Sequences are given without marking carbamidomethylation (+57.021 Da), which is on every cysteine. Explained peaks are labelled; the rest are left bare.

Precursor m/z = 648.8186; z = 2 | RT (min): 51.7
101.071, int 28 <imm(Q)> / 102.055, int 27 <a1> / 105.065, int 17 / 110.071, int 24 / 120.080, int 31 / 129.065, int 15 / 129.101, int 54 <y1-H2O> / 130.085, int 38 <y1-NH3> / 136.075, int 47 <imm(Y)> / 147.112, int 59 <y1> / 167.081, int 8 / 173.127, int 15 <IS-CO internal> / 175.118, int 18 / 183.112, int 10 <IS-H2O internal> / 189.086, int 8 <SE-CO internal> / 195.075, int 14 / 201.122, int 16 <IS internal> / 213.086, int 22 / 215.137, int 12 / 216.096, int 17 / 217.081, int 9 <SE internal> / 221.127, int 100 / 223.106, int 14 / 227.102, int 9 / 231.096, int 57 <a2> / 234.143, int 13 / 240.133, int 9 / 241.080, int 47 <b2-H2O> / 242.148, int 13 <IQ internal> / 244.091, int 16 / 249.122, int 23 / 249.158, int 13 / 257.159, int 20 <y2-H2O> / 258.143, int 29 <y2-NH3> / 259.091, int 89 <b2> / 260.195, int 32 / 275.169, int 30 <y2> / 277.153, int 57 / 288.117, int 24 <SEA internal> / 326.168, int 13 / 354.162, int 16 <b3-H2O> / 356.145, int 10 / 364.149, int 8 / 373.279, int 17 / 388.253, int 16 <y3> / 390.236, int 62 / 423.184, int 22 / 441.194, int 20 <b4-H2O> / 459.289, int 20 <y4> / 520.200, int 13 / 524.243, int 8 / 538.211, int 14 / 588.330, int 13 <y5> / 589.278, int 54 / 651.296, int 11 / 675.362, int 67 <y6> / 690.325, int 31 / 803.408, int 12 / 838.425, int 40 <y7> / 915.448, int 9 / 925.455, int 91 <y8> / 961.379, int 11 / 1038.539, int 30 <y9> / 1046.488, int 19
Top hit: EEISYSEAIQK (prob. 0.99)
Error: -1.4 ppm; Bonds covered: 9 of 10; Source protein: Sulfotransferase (SULT1C4, A0A671YMK0); Organism: Sparus aurata

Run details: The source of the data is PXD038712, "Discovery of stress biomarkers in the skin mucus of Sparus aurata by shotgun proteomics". Sample species: Sparus aurata. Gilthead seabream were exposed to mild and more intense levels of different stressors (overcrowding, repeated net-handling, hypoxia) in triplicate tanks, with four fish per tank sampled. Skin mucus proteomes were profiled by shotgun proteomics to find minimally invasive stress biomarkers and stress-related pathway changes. Sample conditions: material: skin mucus; treatment: repeated net-handling. Proteolysis was carried out with trypsin. MS/MS acquired on Q Exactive.